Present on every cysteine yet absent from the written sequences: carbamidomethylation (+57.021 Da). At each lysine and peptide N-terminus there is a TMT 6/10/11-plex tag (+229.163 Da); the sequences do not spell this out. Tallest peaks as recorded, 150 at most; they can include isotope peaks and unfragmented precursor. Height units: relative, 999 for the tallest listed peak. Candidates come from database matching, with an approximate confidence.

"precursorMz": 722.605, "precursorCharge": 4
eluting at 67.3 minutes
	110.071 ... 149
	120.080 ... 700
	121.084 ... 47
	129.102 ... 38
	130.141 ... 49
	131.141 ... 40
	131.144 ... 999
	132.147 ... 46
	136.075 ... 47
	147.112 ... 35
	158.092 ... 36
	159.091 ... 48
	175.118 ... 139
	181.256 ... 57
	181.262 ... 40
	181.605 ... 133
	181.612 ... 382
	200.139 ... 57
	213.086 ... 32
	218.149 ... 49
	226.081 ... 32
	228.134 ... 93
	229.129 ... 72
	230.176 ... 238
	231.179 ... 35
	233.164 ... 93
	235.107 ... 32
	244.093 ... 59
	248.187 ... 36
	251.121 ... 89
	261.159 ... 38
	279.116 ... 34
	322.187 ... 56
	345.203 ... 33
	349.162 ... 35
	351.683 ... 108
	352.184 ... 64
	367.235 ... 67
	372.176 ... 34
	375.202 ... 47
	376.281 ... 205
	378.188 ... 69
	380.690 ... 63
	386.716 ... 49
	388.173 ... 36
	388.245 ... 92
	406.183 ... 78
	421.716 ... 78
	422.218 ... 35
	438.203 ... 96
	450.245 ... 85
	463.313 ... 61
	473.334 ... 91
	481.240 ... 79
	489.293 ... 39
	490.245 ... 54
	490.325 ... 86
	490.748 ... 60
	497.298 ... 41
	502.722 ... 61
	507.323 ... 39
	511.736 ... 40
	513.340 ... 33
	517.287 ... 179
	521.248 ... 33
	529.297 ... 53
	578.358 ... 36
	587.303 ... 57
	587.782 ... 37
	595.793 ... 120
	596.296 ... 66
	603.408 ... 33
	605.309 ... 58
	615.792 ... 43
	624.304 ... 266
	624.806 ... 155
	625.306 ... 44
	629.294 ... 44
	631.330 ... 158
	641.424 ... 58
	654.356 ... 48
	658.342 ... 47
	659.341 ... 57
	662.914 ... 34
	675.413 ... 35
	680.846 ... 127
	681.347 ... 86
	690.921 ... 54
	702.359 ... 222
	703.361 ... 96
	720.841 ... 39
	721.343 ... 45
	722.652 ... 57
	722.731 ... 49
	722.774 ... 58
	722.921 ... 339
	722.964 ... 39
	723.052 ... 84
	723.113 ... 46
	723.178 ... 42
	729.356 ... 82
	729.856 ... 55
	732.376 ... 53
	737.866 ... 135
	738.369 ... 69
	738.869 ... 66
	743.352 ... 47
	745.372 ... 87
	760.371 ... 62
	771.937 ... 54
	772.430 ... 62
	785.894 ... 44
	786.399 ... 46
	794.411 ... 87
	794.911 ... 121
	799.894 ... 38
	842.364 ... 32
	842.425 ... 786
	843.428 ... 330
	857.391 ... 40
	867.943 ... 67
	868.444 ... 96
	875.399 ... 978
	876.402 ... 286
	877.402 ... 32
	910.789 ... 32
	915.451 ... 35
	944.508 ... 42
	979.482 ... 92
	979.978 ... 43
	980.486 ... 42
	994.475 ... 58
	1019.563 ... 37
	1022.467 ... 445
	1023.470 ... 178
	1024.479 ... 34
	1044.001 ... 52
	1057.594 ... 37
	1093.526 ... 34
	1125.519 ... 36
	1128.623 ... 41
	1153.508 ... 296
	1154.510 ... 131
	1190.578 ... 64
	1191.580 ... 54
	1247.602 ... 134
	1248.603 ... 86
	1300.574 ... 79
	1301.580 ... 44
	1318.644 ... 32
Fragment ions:
131.144: reporter
875.399: b6
842.425: y8
120.080: imm(F)
1022.467: b7
843.428: y8 iso1
1153.508: b8
876.402: b6 iso1
624.304: y12++
1023.470: b7 iso1
631.330: b4
624.806: y12++ iso1
110.071: imm(H)
175.118: y1
737.866: y14++
1247.602: y12
1154.510: b8 iso1
680.846: y13++
794.911: y15++ iso1
595.793: y11++
868.444: y16++ iso1
233.164: int FL-CO
228.134: int LN
979.482: y9
251.121: int FM-CO
745.372: y7
794.411: y15++
1248.603: y12 iso1
681.347: y13++ iso1
450.245: y4
729.356: y14-NH3++
481.240: y9-H2O++
1300.574: b9
421.716: y8++
406.183: int GPNH
738.369: y14++ iso1
867.943: y16++
738.869: y14++ iso2
596.296: y11++ iso1
1190.578: y11
760.371: b5
490.748: y9++ iso1
244.093: int EN
200.139: int LN-CO
587.303: y5
322.187: y2
729.856: y14-NH3++ iso1
1191.580: y11 iso1
490.245: y9++
732.376: a5
130.141: reporter
658.342: y6
121.084: imm(F) iso1
375.202: int FLN
786.399: y15-NH3++ iso1
132.147: reporter iso1
785.894: y15-NH3++
625.306: y12++ iso2
1301.580: b9 iso1
615.792: y12-NH3++
980.486: y9 iso1
857.391: b6-H2O
131.141: reporter
261.159: int FL
158.092: y1-NH3
349.162: int PNH
422.218: y8++ iso1
1024.479: b7 iso2
1093.526: y10
279.116: int FM
521.248: int PSAHGA
877.402: b6 iso2
226.081: int EN-H2O
Top hit: GTENEDFMFLNLGPNHPSAHGAFR (firm)
Modified residues: only the fixed ones
Formula: C125[13C]4H188N35[15N]O38S
Monoisotopic mass: 2886.3711 Da
Share of listed intensity explained: 65%
Bonds covered: 19 of 23
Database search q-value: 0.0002
Measured neutral mass: 2886.391 Da

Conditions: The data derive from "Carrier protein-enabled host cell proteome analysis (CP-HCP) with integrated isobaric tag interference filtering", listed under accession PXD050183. Sample source (organism): Escherichia coli. Conditions of this sample: strain: DH5-alpha; material: cell lysate digest; medium: LB broth. Digest: trypsin. MS2 spectra: HCD, acquired on Orbitrap Fusion.